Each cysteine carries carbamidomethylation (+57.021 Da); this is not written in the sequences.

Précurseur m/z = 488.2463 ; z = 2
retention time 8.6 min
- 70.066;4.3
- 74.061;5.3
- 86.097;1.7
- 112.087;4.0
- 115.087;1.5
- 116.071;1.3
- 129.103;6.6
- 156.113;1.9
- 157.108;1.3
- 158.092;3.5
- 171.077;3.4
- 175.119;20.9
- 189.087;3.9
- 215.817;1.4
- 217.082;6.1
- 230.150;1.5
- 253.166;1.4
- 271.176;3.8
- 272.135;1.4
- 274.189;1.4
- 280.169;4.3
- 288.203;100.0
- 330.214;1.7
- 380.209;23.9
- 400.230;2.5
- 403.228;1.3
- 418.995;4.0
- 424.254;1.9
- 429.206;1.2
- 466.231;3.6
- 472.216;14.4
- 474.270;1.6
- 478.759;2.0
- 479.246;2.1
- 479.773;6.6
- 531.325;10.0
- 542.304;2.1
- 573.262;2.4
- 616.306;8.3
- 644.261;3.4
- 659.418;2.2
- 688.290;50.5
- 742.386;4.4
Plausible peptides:
- TDAERDIR, probability 0.99
Modifications: none
Mass error: -0.1 ppm
Share of listed intensity explained: 78%
Measured neutral mass: 974.478 Da
Interpreted peaks:
175.119 → y1+
288.203 → y2+
403.228 → y3+
280.169 → y4++
380.209 → y6++
217.082 → b2+
573.262 → b5+
688.290 → b6+
157.108 → y1-H2O+
158.092 → y1-NH3+
271.176 → y2-NH3+
542.304 → y4-NH3+
742.386 → y6-NH3+
429.206 → y7-NH3++
74.061 → a1+
189.087 → a2+
479.246 → parent-H2O++
272.135 → int RD
472.216 → int DAER
86.097 → immonium L/I
112.087 → immonium R-NH3

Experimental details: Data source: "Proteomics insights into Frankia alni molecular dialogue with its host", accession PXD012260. Sample from Frankia alni ACN14a. The proteins underwent trypsin digestion. Measurements were performed with Q Exactive as the instrument.